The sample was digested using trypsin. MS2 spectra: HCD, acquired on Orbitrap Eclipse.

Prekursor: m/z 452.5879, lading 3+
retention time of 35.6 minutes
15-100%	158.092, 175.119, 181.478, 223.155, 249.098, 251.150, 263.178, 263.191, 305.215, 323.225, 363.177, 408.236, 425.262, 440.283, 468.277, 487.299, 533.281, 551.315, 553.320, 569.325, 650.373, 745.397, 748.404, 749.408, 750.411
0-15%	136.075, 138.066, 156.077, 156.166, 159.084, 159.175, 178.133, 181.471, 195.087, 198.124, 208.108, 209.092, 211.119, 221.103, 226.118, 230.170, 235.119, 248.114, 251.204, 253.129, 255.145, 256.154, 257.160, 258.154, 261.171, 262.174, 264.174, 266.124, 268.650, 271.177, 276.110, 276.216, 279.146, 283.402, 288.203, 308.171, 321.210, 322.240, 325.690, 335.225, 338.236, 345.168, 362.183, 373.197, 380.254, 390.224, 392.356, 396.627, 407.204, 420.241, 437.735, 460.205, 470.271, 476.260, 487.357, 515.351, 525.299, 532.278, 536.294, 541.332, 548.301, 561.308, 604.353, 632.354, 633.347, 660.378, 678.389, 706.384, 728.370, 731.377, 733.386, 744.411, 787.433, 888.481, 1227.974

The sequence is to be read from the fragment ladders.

The neutral mass is 1354.742 Da for the 3+ precursor at m/z 452.5879.

y series, reading in from the C-terminus, initial value water plus a proton (19.018):
y1 175.119: +156.101 = R
y2 288.203: +113.084 = L/I
y3 425.262: +137.059 = H
y4 553.320: +128.058 = Q
y5 650.373: +97.053 = P
y6 787.433: +137.060 = H
y7 888.481: +101.048 = T
From: last y ion; to: whole peptide (MH+); difference: 467.27 = Y with the terminal +304.21

b series from the N-terminal end, starting value H+ (1.007):
b1 468.277: +467.270 = Y with the terminal +304.21
b2 569.325: +101.048 = T
b3 706.384: +137.059 = H

So the match is [+304.2071]-YTHPQHIR, and its mass works out to 1354.743 Da. Note that the steps do not separate L from I.

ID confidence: 99%
Annotation: y1 at 175.119 | y2 at 288.203 | y3 at 425.262 | y4 at 553.320 | y5 at 650.373 | y5++ at 325.690 | y6 at 787.433 | y7 at 888.481 | b1 at 468.277 | b2 at 569.325 | b3 at 706.384 | y1-NH3 at 158.092 | y2-NH3 at 271.177 | y3-NH3 at 408.236 | y4-NH3 at 536.294 | y4-NH3++ at 268.650 | y5-NH3 at 633.347 | b2-H2O at 551.315 | a1 at 440.283 | a2 at 541.332 | a3 at 678.389 | HPQ internal at 363.177 | PQHI internal at 476.260 | immonium Y at 136.075 | tag ion at 305.215